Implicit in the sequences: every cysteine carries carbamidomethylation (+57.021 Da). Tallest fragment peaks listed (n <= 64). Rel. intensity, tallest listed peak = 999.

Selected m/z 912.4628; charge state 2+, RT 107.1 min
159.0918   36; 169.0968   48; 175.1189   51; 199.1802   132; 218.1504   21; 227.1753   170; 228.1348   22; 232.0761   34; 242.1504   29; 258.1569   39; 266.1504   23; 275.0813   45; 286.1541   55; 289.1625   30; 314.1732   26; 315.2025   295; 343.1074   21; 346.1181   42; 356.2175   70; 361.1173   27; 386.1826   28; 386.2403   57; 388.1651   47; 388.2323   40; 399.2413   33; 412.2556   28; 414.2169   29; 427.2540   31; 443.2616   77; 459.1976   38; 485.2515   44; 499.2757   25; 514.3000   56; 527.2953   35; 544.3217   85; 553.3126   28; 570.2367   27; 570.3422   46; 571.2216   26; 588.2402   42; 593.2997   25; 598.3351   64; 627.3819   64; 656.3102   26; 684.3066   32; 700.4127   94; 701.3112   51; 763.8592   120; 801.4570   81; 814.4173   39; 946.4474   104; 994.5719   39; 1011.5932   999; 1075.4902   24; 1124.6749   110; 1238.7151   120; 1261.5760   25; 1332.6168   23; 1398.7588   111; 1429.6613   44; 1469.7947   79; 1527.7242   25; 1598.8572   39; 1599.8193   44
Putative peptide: LLAPPAWEPELTDESR
Estimated probability: 0.99
Elemental formula: C82H126N20O27; Monoisotopic mass: 1822.9101 Da; Precursor error: +0.5 ppm; Share of listed intensity explained: 16%; Bond coverage: 8 of 15; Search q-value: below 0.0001; From protein: NTP pyrophosphohydrolase (Oxidative damage repair enzyme) MutT/nudix family (Rmet_0752, Q1LQD8); Protein's organism: Cupriavidus metallidurans
Explained peaks: 227.1753 b2 | 199.1802 a2 | 763.8592 y13^2 | 946.4474 y8 | 175.1189 y1 | 1429.6613 y12 | 159.0918 Imm-W | 1261.5760 y10 | 1075.4902 y9 | 1332.6168 y11
Probably co-isolated: ILEACNLPLTGVGVVNR, 2+, precursor 913.00. Ions: 289.1625 y2 | 356.2175 b3 | 388.2323 y3 | 427.2540 b4 | 544.3217 y5 | 700.4127 y7 | 801.4570 y8 | 814.4173 b7 | 1011.5932 y10 | 1124.6749 y11 | 1238.7151 y12 | 1398.7588 y13 | 1469.7947 y14

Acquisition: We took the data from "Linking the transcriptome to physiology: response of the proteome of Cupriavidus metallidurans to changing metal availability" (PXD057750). Species of origin: Cupriavidus metallidurans CH34. Cupriavidus metallidurans CH34 and its plasmid-free derivative AE104 were challenged with a toxic metal mix or starved of metals with EDTA and compared with untreated controls. Label-free bottom-up proteomics measured the proteome changes after 3 hours (1.5 cell duplications), in soluble and membrane fractions. Sample conditions: medium: Tris-buffered mineral salt medium with sodium gluconate. Proteins were proteolysed with trypsin. Spectra were acquired by HCD fragmentation; the instrument was Orbitrap Exploris 480.